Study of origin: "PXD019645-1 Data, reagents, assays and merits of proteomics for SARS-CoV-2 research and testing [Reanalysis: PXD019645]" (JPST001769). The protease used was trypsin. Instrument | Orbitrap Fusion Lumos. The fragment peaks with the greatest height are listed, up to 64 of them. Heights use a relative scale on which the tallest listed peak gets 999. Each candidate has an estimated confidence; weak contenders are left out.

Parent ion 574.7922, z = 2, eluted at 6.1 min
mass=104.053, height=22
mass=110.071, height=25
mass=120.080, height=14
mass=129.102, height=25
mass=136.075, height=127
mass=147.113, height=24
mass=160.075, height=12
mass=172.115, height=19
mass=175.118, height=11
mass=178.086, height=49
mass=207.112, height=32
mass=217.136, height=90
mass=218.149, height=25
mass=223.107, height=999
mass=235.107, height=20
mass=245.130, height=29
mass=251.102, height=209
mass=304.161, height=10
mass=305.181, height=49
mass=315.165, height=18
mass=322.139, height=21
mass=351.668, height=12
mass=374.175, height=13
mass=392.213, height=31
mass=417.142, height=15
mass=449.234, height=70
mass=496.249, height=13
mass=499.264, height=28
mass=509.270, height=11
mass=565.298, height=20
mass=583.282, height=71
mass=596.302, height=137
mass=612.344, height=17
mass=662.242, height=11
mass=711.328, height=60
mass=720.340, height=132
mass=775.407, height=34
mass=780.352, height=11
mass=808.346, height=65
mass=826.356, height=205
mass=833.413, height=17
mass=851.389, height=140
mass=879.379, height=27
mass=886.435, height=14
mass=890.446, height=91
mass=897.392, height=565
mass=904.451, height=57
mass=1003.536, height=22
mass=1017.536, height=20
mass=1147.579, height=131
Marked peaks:
imm M	104.053
imm H	110.071
y(1)-H2O	129.102
imm Y	136.075
y(1)	147.113
a(2)	217.136
b(2)	245.130
b(3)	374.175
y(4)	499.264
y(8)++	509.270
y(5)	612.344
y(6)	775.407
y(7)-H2O	886.435
y(7)	904.451
y(8)	1017.536
What it could be:
  MLEYLHQSK - strong
PTMs: none
Formula: C51H81N13O15S
Intensity explained: 14%
Observed mass: 1147.570 Da
Stretches of unproven order: H6-S8